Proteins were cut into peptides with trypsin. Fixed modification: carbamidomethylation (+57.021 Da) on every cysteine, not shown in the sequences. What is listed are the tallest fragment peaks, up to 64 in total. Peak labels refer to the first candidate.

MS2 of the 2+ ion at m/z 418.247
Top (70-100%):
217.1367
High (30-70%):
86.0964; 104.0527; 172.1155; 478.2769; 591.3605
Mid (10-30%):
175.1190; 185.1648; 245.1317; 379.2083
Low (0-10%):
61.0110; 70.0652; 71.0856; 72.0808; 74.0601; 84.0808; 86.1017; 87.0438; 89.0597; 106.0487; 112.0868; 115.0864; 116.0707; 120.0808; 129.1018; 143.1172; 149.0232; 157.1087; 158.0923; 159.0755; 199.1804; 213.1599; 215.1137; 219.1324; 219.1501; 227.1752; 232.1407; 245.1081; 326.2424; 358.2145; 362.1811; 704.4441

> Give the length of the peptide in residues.
Its length is 7 residues.

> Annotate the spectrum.
y1 (175.1190), y2 (232.1407), y3 (379.2083), y4 (478.2769), b3 (358.2145), y1-H2O (157.1087), y1-NH3 (158.0923), y2-NH3 (215.1137), y3-NH3 (362.1811), imm(P) (70.0652), imm(V) (72.0808), imm(L/I) (86.0964), imm(R-NH3) (112.0868), imm(F) (120.0808)

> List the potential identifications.
LPFVFGR
How sure: 95%

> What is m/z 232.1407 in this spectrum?
m/z 232.1407, ion y2, the last 2 residues (GR), charge 1+.

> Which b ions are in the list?
b3.